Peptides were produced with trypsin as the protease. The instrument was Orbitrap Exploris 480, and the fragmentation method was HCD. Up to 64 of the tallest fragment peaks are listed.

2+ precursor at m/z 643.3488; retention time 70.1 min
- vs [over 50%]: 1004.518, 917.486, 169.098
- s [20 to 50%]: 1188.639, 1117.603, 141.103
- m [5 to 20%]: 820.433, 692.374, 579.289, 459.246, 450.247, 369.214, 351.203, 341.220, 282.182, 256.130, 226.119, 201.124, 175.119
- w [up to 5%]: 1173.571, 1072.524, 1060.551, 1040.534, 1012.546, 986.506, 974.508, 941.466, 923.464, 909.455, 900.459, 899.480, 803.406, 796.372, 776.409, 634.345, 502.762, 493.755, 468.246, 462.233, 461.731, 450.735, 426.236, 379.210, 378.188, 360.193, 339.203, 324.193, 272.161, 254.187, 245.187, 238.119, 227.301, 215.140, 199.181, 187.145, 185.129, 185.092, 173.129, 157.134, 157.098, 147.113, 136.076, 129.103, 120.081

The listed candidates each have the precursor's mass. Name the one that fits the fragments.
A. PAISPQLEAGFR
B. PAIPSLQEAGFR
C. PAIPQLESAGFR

A - PAISPQLEAGFR. b and y ions matched to peaks: 15 for A, 11 for B and 9 for C.

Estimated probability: 0.99
Peak assignments: y8 at 917.486; b2 at 169.098; y9 at 1004.518; a2 at 141.103; y10 at 1117.603; y11 at 1188.639; b3 at 282.182; y8++ at 459.246; b4 at 369.214; y6 at 692.374; y4 at 450.247; b4-H2O at 351.203; int. IS at 201.124; y5 at 579.289; y7 at 820.433; int. PQ at 226.119; a4 at 341.220; y1 at 175.119; y9++ at 502.762; int. AIS at 272.161; y8-NH3 at 900.459; y7-NH3 at 803.406; y9-H2O at 986.506; y3 at 379.210; int. PQL at 339.203; imm. F at 120.081; int. AI-CO at 157.134; int. SP at 185.092; int. AI at 185.129; int. PQLE at 468.246; y8-NH3++ at 450.735; int. SP-CO at 157.098; int. IS-CO at 173.129; a3 at 254.187; int. ISPQ at 426.236; p-H2O++ at 634.345; y8-H2O at 899.480; y9-H2O++ at 493.755